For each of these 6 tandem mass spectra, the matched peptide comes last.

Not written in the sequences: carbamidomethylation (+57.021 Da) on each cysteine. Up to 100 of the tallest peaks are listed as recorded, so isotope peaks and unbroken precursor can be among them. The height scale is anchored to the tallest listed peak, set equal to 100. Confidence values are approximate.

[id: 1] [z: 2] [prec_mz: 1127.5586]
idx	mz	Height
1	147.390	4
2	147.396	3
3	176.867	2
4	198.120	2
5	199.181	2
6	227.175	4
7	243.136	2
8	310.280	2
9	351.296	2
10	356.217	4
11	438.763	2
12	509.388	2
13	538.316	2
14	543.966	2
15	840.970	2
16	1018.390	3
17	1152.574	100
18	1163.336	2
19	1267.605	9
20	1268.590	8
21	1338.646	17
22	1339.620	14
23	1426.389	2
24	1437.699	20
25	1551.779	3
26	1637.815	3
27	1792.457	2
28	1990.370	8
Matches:
1. LLEMESLVADPSEEFQFLR as its M+1 isotope	probable
Residues the ladder does not order: M4-E5, S6-L7, P11-R19
Peak annotations: a2 = 199.18; b2 = 227.18; int LE = 243.14; b3 = 356.22; y9 = 1152.57; y10 = 1267.61; y11 = 1338.65; y12 = 1437.70; y14 = 1637.82

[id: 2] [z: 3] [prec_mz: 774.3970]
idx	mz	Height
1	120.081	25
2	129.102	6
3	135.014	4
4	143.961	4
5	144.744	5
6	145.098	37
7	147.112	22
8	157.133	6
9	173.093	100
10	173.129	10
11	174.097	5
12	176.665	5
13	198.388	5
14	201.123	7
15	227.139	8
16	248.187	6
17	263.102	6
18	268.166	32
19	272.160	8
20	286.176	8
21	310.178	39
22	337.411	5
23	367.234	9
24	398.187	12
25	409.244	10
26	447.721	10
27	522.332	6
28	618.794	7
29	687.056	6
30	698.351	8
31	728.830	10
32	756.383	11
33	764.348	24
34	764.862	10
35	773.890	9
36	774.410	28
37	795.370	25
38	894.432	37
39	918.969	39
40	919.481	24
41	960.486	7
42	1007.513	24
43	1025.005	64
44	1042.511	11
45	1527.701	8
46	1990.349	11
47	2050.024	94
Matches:
1. TAVPDAREPEVLSCMAAIVYK as its M+1 isotope	probable
Residues the ladder does not order: T1-A2, P4-D5, A6-L12, S13-A17
Peak annotations: y1-H2O = 129.10; a2 = 145.10; y1 = 147.11; b2 = 173.09; int LS-CO = 173.13; b2 isotope = 174.10; int LS = 201.12; int AVP = 268.17; b3 = 272.16; y2 = 310.18; y3 = 409.24; y4 = 522.33; y16++ = 918.97; y18++ = 1025.01; y9 = 1042.51

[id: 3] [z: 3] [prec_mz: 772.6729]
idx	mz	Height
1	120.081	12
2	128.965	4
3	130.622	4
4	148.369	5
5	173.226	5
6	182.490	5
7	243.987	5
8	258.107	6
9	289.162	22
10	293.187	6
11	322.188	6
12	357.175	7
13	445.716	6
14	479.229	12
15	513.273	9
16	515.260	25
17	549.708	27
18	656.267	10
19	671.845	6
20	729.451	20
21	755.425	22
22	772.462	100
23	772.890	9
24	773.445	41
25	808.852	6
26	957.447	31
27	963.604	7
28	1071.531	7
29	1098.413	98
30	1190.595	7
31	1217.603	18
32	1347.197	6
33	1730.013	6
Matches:
1. KRDDPMVDLFPDDDHDDNR as its M+1 isotope	probable
Residues the ladder does not order: K1-D4, P5-D8, L9-F10, P11-D17, N18-R19
Peak annotations: imm. F = 120.08; y2 = 289.16; b8++ = 479.23; b4 = 515.26; y9++ = 549.71; b8 = 957.45; y9 = 1098.41; b10 = 1217.60

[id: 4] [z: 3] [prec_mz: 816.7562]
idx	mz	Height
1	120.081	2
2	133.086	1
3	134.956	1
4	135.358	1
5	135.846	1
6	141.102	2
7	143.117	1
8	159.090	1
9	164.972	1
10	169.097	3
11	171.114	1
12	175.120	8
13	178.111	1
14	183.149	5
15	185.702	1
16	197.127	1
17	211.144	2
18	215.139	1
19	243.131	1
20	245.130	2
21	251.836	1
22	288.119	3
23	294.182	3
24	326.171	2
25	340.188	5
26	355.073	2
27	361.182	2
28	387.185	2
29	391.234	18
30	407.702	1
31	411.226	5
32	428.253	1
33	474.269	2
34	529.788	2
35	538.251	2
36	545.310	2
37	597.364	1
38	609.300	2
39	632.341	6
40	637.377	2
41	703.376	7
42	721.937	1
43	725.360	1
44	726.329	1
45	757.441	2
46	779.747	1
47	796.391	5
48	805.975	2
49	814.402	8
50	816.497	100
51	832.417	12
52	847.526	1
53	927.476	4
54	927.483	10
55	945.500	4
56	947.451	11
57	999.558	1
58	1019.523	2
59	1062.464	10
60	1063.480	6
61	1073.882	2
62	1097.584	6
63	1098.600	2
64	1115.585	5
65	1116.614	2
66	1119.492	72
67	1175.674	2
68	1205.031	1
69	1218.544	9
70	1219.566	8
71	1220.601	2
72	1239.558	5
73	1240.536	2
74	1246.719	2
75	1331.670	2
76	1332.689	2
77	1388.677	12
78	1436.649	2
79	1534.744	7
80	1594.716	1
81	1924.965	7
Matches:
1. QLTETASTLLGLVGDDEASALADR as its M+2 isotope	probable
Residues the ladder does not order: Q1-T8, D16-E17, A22-D23
Peak annotations: int LG-CO = 143.12; int LG = 171.11; y1 = 175.12; int LT-H2O = 197.13; int LT = 215.14; int EAS = 288.12; b3-NH3 = 326.17; y3 = 361.18; y8-H2O++ = 407.70; y4 = 474.27; y5 = 545.31; y6 = 632.34; y7 = 703.38; b8-H2O = 814.40; b8 = 832.42; b9-H2O = 927.48; b9 = 945.50; y9 = 947.45; y10 = 1062.46; b11-H2O = 1097.58; b11 = 1115.59; y11 = 1119.49; y12 = 1218.54; y13 = 1331.67; y14 = 1388.68

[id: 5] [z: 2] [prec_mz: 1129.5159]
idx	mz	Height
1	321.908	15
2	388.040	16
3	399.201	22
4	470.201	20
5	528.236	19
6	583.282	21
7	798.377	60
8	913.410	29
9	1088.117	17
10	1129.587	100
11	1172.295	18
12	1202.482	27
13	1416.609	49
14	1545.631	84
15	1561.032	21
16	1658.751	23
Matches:
1. DSLGNLIETIECN[Deamidated]GNVEHDK	probable
Residues the ladder does not order: D1-L6, T9-I10, E11-C12, G14-V16, H18-K20
Peak annotations: y3 = 399.20; y4 = 528.24; b6-NH3 = 583.28; y7 = 798.38; y8 = 913.41; y10 = 1202.48; y12 = 1416.61; y13 = 1545.63; y14 = 1658.75

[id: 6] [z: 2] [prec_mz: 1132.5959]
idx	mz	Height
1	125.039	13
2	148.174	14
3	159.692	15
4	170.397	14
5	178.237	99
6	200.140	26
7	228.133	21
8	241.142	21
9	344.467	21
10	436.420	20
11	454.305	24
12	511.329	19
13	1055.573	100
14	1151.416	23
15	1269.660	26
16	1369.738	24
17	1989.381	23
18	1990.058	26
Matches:
1. NIYN[Deamidated]YIIVVDPTSTASGPPLK as its M+1 isotope	probable
Residues the ladder does not order: N1-I2, Y3-V8, V9-D10, P11-S16, P18-K21
Peak annotations: a2 = 200.14; b2 = 228.13; y4 = 454.31; y5 = 511.33; y11 = 1055.57; y13 = 1269.66

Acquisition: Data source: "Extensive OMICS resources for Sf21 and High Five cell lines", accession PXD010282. The study covers Spodoptera frugiperda and Trichoplusia ni. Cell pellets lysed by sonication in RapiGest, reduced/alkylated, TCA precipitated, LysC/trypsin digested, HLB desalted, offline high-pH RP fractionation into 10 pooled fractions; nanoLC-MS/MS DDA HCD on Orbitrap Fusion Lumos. Digested with trypsin. Multiply charged fragments may be listed at their singly charged m/z, since the data were charge-deconvoluted.